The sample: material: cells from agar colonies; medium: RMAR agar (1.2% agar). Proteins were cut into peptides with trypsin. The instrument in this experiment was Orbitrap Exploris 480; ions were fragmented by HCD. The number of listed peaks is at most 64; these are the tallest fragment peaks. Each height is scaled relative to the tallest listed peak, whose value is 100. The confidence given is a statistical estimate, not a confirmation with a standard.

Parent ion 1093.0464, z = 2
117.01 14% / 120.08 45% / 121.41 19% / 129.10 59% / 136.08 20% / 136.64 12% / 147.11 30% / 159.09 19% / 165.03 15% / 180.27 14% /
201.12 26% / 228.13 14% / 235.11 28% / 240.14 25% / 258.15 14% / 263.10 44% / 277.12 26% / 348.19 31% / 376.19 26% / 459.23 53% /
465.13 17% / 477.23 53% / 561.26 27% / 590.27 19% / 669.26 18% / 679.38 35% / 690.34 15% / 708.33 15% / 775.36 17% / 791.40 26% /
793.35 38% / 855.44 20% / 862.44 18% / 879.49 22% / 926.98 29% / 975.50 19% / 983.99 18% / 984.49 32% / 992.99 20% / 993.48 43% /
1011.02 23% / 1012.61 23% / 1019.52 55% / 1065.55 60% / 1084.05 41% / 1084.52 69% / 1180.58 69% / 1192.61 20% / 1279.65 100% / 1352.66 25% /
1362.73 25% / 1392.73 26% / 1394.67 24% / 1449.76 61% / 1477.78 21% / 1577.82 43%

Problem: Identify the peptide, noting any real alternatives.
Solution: DFITMGAGIVDGETVTNAFVK (0.99)

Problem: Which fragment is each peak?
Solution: 147.11 y1 +K | 679.38 y6 | 879.49 y8 +TV | 1065.55 y10 +GE | 1180.58 y11 +D | 1279.65 y12 +V | 1392.73 y13 +I | 1449.76 y14 +G | 1577.82 y16 +GA | 263.10 b2 +DF | 376.19 b3 +I | 477.23 b4 +T | 793.35 b8 | 129.10 y1-H2O | 459.23 b4-H2O | 590.27 b5-H2O | 235.11 a2 | 348.19 a3 | 1084.05 precursor-H2O^2 | 1084.52 precursor-NH3^2 | 201.12 int(TV) | 120.08 imm F